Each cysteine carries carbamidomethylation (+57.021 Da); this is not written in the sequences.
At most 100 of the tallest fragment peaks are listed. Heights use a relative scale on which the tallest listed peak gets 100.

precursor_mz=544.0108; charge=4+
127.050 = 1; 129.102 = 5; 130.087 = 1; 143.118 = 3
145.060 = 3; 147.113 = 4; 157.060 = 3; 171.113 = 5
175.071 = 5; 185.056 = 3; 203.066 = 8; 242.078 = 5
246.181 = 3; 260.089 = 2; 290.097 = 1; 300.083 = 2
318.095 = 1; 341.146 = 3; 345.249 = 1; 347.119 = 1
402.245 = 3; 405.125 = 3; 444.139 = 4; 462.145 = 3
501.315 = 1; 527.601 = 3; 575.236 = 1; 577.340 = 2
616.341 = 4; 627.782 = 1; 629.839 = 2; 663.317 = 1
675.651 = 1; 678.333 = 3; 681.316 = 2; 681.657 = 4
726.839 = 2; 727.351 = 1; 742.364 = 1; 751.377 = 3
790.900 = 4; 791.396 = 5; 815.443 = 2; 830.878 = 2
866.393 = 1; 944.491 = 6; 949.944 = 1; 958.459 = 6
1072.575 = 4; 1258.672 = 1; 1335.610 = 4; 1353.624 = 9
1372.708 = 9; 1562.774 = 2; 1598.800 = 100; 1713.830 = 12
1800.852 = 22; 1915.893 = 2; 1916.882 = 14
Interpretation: IGSDSDPENWKETHTMVVK
Reliability: 0.99
Other possibilities: none
Calculated monoisotopic mass: 2172.0157 Da | Share of listed intensity explained: 79% | Cleavages seen: 15 of 18 | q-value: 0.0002 | Organism: Trichoplusia ni | Precursor neutral mass: 2172.014 Da
Labelled peaks:
147.11: y_1+ +K
246.18: y_2+ +V
345.25: y_3+ +V
577.34: y_5+ +TM
815.44: y_7+ +TH
944.49: y_8+ +E
1072.58: y_9+ +K
1258.67: y_10+ +W
629.84: y_10++
1372.71: y_11+ +N
751.38: y_12++ +E
1598.80: y_13+ +P
1713.83: y_14+ +D
1800.85: y_15+ +S
1915.89: y_16+ +D
958.46: y_16++
171.11: b_2+ +IG
575.24: b_6+
129.10: y_1-H2O+
130.09: y_1-NH3+
678.33: y_11-NH3++
742.36: y_12-H2O++
790.90: y_13-H2O++
791.40: y_13-NH3++
949.94: y_16-NH3++
143.12: a_2+
127.05: int. GS-H2O
145.06: int. GS
175.07: int. SD-CO
185.06: int. SD-H2O
203.07: int. SD
242.08: int. GSD-H2O
260.09: int. GSD
290.10: int. SDS
300.08: int. DSD-H2O
318.10: int. DSD
341.15: int. PEN
347.12: int. GSDS
405.13: int. SDSD

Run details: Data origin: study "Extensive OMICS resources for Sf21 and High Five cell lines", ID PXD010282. Species in the dataset: Spodoptera frugiperda and Trichoplusia ni. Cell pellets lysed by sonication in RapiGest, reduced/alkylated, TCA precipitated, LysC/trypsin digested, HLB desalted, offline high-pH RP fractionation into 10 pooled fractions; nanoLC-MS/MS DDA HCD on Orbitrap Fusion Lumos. Sample details: strain: High Five; material: cells; extract: tryptic peptides, high pH reversed-phase prefractionated; method: MaxQuant Andromeda peak list, HCD FTMS. Proteins were subjected to digestion with trypsin. The peak lists were processed by MaxQuant, which moves fragments of known charge to their 1+ m/z.